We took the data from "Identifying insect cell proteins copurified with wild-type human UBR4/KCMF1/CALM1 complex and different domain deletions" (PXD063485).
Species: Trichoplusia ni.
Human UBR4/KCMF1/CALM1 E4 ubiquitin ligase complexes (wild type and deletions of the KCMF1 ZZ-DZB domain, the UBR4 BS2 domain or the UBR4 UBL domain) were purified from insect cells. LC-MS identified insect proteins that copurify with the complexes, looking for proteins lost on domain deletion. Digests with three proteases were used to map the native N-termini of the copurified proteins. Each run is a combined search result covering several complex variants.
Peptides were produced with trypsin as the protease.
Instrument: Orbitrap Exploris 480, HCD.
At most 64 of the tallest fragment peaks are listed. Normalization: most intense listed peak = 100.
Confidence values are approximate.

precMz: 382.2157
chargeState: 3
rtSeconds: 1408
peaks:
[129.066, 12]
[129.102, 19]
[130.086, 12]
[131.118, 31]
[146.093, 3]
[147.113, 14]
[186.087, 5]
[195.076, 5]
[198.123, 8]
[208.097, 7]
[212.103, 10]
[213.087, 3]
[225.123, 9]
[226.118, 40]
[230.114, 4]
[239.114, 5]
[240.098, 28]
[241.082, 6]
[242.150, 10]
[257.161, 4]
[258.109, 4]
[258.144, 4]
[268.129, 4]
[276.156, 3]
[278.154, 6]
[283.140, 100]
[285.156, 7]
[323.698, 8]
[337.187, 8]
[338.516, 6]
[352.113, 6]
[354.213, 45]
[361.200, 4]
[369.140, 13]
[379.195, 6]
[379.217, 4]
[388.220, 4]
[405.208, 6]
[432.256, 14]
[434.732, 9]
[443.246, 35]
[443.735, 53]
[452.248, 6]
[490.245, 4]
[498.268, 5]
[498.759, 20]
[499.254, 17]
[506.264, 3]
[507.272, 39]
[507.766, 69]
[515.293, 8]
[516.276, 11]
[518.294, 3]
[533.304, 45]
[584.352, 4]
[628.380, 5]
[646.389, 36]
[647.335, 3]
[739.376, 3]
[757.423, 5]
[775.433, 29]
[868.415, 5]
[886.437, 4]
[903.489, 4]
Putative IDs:
1) LQQELTREK (prob. 99%)
Mods: none
Elemental formula: C48H85N15O17
Error: +0.4 ppm
Share of listed intensity explained: 54%
Neutral mass: 1143.625 Da
Peak identities: y1-H2O at 129.10, y1-NH3 at 130.09, y1 at 147.11, b2-NH3 at 225.12, QE-CO internal at 230.11, QE-H2O internal at 240.10, b2 at 242.15, QE internal at 258.11, y2-H2O at 258.14, y2 at 276.16, y5^2 at 323.70, y6-H2O^2 at 379.22, y6^2 at 388.22, y3 at 432.26, y7-H2O^2 at 443.25, y7-NH3^2 at 443.74, y7^2 at 452.25, b4 at 499.25, y8-H2O^2 at 507.27, y8-NH3^2 at 507.77, y4-H2O at 515.29, y8^2 at 516.28, y4 at 533.30, y5-H2O at 628.38, y5 at 646.39, y6-H2O at 757.42, y6 at 775.43, y7 at 903.49